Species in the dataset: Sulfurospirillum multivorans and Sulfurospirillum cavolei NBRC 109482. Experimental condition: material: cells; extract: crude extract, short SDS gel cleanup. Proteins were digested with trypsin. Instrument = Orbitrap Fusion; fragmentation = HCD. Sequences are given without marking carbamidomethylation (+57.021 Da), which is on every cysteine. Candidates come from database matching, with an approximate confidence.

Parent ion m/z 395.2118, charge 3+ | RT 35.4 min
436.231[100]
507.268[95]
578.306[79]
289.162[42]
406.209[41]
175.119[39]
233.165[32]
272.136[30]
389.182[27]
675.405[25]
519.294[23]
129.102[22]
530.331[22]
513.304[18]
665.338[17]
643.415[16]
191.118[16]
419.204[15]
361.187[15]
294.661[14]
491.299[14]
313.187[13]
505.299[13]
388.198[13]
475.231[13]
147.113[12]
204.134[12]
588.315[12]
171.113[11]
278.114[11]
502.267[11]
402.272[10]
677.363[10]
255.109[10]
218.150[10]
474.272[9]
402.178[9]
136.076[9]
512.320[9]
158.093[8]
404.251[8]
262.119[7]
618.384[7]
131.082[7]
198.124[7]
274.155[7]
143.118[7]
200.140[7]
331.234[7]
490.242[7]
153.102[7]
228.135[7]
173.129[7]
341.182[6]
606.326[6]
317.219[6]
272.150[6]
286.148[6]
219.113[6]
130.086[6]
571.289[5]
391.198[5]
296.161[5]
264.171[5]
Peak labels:
136.076  imm Y
158.093  y1-NH3
175.119  y1
191.118  int AF-CO
200.140  int NL-CO
219.113  int AF
228.135  int NL
262.119  int FN
264.171  a2
272.136  y2-NH3
274.155  b2-H2O
278.114  int YN
289.162  y2
294.661  b5-H2O++
388.198  b3-H2O
389.182  b3-NH3
391.198  int YNL
406.209  b3
419.204  y3-NH3
436.231  y3
490.242  y4-NH3
491.299  a4
502.267  b4-NH3
507.268  y4
519.294  b4
578.306  y5
588.315  b5-H2O
606.326  b5
665.338  y6
677.363  b6
Best hit: KYNLSAAFNR - 99%
Molecular formula: C53H82N16O15 | Calculated monoisotopic mass: 1182.6146 Da | Error: -0.8 ppm | Protein match: 50S ribosomal protein L3 (SMUL_2703, A0AA86ANU7) | Taxon: Sulfurospirillum multivorans | Order not fixed by the main ion series: K1-N3
Looks chimeric with: LGLTSIGK (2+), giving y1 147.113, b2 171.113, y2 204.134, y3 317.219, y4 404.251, y5 505.299, y6 618.384, y7 675.405